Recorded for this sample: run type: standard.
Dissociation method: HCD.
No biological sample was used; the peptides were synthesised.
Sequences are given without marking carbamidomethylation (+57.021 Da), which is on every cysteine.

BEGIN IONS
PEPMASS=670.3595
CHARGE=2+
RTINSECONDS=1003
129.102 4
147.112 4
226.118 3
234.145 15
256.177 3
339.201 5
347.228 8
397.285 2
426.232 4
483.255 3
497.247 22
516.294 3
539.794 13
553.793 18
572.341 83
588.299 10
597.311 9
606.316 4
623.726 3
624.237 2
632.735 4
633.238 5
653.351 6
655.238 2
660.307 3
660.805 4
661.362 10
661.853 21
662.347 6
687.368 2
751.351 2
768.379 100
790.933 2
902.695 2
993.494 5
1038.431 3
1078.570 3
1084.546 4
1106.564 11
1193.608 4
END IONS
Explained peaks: 147.112: y1; 234.145: y2; 347.228: y3; 572.341: y5; 687.368: y6; 1084.546: y9; 256.177: b2; 516.294: b4; 653.351: b5; 768.379: b6; 993.494: b8; 497.247: b8²⁺; 1106.564: b9; 553.793: b9²⁺; 1193.608: b10; 597.311: b10²⁺; 129.102: y1-H2O; 751.351: b6-NH3; 588.299: b10-H2O²⁺; 661.362: parent-H2O²⁺; 661.853: parent-NH3²⁺; 226.118: int PQ; 339.201: int PQI; 426.232: int PQIS
Leading candidate: RVPYHDPQISK
Confidence in the match: very high
Other candidates: none in contention
Formula: C60H94N18O17 | Theoretical neutral mass: 1338.7044 Da | Mass error: +0.0 ppm | Intensity explained: 86% | Cleavages seen: 7 of 10 | Observed mass: 1338.704 Da